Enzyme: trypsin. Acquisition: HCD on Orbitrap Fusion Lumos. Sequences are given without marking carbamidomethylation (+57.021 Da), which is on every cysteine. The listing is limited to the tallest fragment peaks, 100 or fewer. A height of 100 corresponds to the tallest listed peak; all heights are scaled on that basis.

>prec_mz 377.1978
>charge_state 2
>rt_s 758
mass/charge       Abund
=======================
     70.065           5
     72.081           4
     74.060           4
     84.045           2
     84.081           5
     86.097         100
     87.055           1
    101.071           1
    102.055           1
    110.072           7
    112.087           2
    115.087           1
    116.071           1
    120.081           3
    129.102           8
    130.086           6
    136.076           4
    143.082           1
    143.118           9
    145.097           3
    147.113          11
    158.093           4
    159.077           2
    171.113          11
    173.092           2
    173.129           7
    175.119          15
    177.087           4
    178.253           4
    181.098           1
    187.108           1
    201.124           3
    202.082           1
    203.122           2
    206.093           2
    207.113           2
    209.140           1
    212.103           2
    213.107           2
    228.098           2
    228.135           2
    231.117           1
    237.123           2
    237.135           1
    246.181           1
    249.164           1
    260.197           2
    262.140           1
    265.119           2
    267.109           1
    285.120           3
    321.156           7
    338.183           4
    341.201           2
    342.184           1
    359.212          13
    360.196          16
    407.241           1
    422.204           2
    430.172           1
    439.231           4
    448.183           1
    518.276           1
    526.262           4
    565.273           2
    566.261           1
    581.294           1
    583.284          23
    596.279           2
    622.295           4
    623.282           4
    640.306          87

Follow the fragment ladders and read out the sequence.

Neutral precursor mass: 752.381 Da, from m/z 377.1978 at charge 2+.

y ions, from the C-terminus, starting at water plus a proton (19.018):
y1 175.119: +156.101 = R
y2 338.183: +163.064 = Y
y3 439.231: +101.048 = T
y4 526.262: +87.031 = S
y5 583.284: +57.022 = G
y6 640.306: +57.022 = G
The last y ion falls 113.08 short of MH+, which corresponds to L/I

b series, N-terminal residue first, counted from a proton (1.007):
b2 171.113: +170.106 = a gap that could be A + V, or G + L/I
b3 228.135: +57.022 = G

Record: peptide LGGSTYR, matched; mass 752.382 Da, calculated. Note that the steps do not separate L from I.

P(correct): 99%
Peaks accounted for: Imm-T = 74.06, Imm-L/I = 86.10, Imm-R-NH3 = 112.09, Imm-Y = 136.08, a2 = 143.12, y1-NH3 = 158.09, b2 = 171.11, y1 = 175.12, internal-GGS = 202.08, b3 = 228.14, internal-TY-CO = 237.12, internal-TY = 265.12, y2-NH3 = 321.16, y2 = 338.18, y3-NH3 = 422.20, y3 = 439.23, y4 = 526.26, y5-H2O = 565.27, y5-NH3 = 566.26, y5 = 583.28, y6-H2O = 622.30, y6-NH3 = 623.28, y6 = 640.31